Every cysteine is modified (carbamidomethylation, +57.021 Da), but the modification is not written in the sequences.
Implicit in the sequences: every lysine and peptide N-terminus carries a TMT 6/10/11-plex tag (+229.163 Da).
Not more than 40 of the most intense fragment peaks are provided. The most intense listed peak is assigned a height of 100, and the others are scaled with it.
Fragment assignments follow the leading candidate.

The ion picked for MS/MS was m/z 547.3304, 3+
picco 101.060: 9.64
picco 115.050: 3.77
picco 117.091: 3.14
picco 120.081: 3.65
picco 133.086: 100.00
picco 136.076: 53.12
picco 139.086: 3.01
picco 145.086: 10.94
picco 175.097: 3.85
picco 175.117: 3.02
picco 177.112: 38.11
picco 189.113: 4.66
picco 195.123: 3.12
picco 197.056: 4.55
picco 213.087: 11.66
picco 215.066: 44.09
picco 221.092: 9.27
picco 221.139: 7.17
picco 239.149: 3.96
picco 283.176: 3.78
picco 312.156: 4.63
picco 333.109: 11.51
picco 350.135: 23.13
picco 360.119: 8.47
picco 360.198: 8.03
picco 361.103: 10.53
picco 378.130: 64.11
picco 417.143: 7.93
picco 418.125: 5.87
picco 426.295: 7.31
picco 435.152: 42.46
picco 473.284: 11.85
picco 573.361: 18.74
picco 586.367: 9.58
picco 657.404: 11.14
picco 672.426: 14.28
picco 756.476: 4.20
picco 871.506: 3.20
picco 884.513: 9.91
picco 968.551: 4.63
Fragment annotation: 175.12 -> y1; 145.09 -> y2^2; 360.20 -> y3; 473.28 -> y4; 586.37 -> y5; 657.40 -> y6; 756.48 -> y7; 871.51 -> y8; 968.55 -> y9; 426.30 -> b2; 573.36 -> b3; 672.43 -> b4; 884.51 -> b6; 120.08 -> imm. F
Proposed sequence: PVFVPDVALIANR
Estimated confidence: almost certain
Mods: only the fixed ones
Chemical formula: C74[13C]4H127N18[15N]O19
Error: +2.0 ppm
Share of listed intensity explained: 20%
Cleavages seen: 11 of 12
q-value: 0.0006

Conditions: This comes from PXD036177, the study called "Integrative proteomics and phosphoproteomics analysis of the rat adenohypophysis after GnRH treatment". The sample originates from Rattus norvegicus. Conditions of this sample: material: adenohypophysis; multiplexed conditions: negative control and GnRH (gonadorelin) treated. The protease used was trypsin. Fragmentation: HCD; instrument: Q Exactive HF.